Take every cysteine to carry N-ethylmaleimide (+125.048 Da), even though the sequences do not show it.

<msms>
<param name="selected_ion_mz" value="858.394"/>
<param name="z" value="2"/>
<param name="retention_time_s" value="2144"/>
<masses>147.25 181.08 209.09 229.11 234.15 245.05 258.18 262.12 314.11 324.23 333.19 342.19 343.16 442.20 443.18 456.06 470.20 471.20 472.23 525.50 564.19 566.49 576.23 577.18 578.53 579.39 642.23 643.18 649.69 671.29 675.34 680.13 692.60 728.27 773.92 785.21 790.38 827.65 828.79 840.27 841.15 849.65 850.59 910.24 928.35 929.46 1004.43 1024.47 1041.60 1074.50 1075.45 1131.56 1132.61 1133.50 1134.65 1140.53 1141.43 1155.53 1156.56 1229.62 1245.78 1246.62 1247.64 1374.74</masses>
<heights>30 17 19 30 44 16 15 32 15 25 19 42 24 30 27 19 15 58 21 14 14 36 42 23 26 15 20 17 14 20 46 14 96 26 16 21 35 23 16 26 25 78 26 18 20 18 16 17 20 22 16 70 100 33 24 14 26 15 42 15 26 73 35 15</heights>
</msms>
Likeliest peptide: FNAHGDANTIVCNSK (firm)
Modifications: only the fixed ones
Chemical formula: C72H110N22O25S
Matched intensity: 38%
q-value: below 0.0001
From protein: Galectin-1 (LGALS1, P09382)
Peaks accounted for:
y12++ 692.60
p-H2O++ 849.65
y11 1246.62
y5 675.34
y2 or a2 234.15
y4 576.23
y11 M+1 1247.64
b2 262.12
y1 147.25
a4 442.20
y9 1074.50
b6 642.23
b9 928.35
b10 1041.60
b3 333.19
b10-NH3 1024.47
b2-NH3 245.05
y9 M+1 1075.45
b4 470.20
b11 1140.53

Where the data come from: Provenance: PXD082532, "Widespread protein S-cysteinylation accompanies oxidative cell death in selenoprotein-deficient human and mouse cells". Species in the dataset: Homo sapiens and Mus musculus. The sample: extract: in-gel tryptic digest. Protease: trypsin. Instrument and fragmentation method: Orbitrap Fusion Lumos, HCD. MS2 resolution: low (0.5 m/z tolerance).